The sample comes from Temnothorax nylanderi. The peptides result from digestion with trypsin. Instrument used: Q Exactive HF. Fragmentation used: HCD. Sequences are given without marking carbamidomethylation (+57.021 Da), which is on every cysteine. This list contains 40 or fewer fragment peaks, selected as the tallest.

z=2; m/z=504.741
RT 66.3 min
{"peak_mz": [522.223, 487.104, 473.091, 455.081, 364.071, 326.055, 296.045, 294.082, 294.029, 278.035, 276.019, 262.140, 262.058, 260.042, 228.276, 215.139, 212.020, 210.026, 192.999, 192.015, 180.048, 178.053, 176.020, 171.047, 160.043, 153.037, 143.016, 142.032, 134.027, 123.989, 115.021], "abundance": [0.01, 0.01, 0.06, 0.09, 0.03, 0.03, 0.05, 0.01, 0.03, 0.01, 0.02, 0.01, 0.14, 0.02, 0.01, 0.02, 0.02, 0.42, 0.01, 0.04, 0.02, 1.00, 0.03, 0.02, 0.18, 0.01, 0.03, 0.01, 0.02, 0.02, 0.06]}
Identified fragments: 215.139 a2; 262.140 y2; 522.223 y4
Peptide call: ELMIEMDK, probability 0.90
Chemical formula: C42H73N9O15S2
Bond coverage: 2 of 7
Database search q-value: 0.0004
Stretches of unproven order: E1-I4, E5-M6, D7-K8